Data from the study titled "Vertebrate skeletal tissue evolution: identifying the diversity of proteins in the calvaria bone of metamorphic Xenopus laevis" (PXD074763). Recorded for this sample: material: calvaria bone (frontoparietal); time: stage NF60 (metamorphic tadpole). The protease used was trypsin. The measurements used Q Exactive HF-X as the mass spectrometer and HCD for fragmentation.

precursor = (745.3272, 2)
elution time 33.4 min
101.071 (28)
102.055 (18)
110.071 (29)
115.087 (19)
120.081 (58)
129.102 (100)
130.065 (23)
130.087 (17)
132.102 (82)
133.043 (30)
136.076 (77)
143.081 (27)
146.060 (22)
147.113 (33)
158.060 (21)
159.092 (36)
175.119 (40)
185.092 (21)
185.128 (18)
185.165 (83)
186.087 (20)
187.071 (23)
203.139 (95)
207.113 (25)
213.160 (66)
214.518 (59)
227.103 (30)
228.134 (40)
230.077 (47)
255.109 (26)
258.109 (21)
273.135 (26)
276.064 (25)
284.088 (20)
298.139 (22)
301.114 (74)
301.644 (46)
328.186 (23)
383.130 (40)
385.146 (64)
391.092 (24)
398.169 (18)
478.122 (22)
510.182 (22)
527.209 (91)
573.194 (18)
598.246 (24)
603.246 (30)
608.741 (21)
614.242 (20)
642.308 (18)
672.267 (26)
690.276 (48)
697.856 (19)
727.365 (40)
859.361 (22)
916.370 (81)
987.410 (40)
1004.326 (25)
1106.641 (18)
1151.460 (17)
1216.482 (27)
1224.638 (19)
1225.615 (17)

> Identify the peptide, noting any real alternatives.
{"IVDC(+57.02)DSPEANDAAL": 0.99}

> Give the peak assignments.
102.055 imm. E, 132.102 y1, 133.043 imm. C(cam), 185.128 y2-18, 185.165 a2, 203.139 y2, 213.160 b2, 258.109 int DAA, 298.139 int PEA, 301.114 int AND, 328.186 b3, 391.092 int DC(+57.02)D, 478.122 int DC(+57.02)DS, 527.209 int PEAND, 598.246 int PEANDA, 603.246 b5, 672.267 b6-18, 690.276 b6, 916.370 b8, 987.410 b9, 1216.482 b11

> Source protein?
Cystatin fetuin-A-type domain-containing protein (XELAEV_18029649mg, A0A974CTW0), residues 45 to 58; number of other genes with the same peptide: 3.